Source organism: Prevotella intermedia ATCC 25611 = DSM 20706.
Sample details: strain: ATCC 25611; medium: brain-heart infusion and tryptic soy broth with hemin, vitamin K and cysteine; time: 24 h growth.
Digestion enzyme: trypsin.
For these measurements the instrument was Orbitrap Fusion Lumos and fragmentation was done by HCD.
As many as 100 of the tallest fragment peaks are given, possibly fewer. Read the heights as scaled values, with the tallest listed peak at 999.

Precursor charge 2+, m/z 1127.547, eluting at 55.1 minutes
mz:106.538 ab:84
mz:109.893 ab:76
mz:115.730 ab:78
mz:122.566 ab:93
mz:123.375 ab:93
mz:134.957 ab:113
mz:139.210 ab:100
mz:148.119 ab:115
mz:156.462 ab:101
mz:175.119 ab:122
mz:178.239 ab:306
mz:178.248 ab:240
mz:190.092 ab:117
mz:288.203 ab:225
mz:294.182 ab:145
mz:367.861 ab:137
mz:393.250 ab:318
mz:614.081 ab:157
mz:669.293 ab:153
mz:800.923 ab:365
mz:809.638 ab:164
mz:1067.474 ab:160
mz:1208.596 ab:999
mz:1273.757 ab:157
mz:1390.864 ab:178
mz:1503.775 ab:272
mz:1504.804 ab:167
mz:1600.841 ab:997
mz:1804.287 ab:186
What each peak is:
175.119 → y1
288.203 → y2
1208.596 → y10
1503.775 → y13
1600.841 → y14
800.923 → y14(2+)
294.182 → internal PPV
393.250 → internal PPVV
Rank 1: GSM[+15.9949]FNTPPVVPIYTAMEN[+0.9840]LR
P(correct): 0.85
Modified residues: oxidation on M3 and deamidation on N18; Elemental formula: C100H156N24O31S2; Matched intensity: 54%; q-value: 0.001; Organism: Prevotella intermedia; Observed mass: 2253.079 Da; Residues the ladder does not order: G1-T6, P8-V10, P11-N18